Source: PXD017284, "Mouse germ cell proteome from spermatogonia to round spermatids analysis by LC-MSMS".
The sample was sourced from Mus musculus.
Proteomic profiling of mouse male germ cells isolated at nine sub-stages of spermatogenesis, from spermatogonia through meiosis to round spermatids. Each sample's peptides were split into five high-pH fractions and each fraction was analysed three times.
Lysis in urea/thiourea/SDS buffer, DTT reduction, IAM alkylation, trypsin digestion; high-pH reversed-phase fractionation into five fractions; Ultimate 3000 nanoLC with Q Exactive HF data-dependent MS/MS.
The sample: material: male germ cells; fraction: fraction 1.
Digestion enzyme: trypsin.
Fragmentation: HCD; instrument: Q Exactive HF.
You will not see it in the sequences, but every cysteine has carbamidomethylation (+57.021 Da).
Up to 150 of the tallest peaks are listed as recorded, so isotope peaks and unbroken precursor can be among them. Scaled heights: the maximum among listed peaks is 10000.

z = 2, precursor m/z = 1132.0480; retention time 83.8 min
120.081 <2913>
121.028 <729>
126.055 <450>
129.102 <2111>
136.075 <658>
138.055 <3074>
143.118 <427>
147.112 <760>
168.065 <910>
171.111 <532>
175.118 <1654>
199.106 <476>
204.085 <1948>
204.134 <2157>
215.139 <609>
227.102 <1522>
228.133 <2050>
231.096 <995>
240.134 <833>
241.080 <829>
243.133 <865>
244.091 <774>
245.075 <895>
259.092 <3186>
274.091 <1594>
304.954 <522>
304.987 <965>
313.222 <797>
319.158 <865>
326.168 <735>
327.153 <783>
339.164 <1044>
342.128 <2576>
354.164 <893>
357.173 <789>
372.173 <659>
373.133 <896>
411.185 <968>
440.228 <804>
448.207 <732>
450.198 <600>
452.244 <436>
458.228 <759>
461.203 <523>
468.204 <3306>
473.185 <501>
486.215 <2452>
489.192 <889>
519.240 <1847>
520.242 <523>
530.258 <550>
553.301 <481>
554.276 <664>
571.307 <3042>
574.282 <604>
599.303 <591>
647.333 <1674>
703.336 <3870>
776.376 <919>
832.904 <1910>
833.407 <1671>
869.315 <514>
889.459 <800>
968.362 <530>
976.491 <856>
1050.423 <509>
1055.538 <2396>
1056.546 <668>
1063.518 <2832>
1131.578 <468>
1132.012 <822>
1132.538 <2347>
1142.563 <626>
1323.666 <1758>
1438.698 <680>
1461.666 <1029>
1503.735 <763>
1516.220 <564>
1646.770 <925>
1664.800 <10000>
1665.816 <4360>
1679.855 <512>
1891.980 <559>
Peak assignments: 147.112 -> y1 +K | 204.134 -> y2 +G | 319.158 -> y3 +D | 448.207 -> y4 +E | 519.240 -> y5 +A | 647.333 -> y6 +K | 776.376 -> y7 +E | 889.459 -> y8 +L | 976.491 -> y9 +S | 1063.518 -> y10 +S | 1323.666 -> y12 +FL | 1438.698 -> y13 +D | 1664.800 -> y15 +PE | 832.904 -> y15++ | 259.092 -> b2 +EE | 372.173 -> b3 +L | 486.215 -> b5 +GG | 599.303 -> b6 +L | 129.102 -> y1-H2O | 1646.770 -> y15-H2O | 241.080 -> b2-H2O | 354.164 -> b3-H2O | 411.185 -> b4-H2O | 468.204 -> b5-H2O | 231.096 -> a2 | 571.307 -> a6 | 143.118 -> internal LG-CO | 171.111 -> internal LG | 199.106 -> internal PE-CO | 215.139 -> internal EL-CO | 227.102 -> internal PE | 228.133 -> internal LGG | 243.133 -> internal EL | 245.075 -> internal ED | 342.128 -> internal PED | 357.173 -> internal ELGG | 373.133 -> internal AEDG | 120.081 -> imm(F) | 520.242 -> y5 isotope | 833.407 -> y15++ isotope | 1665.816 -> y15 isotope
Best hit: EELGGLPEDFLSSLEKAEDGK
Confidence: firm, 99%
Mods: none
Monoisotopic mass: 2262.0903 Da
Precursor error: -3.9 ppm
Share of listed intensity explained: 63%
Source protein: Thimet oligopeptidase (Thop1, Q8C1A5)
Location: 194-214
Stretches of unproven order: P7-E8, F10-L11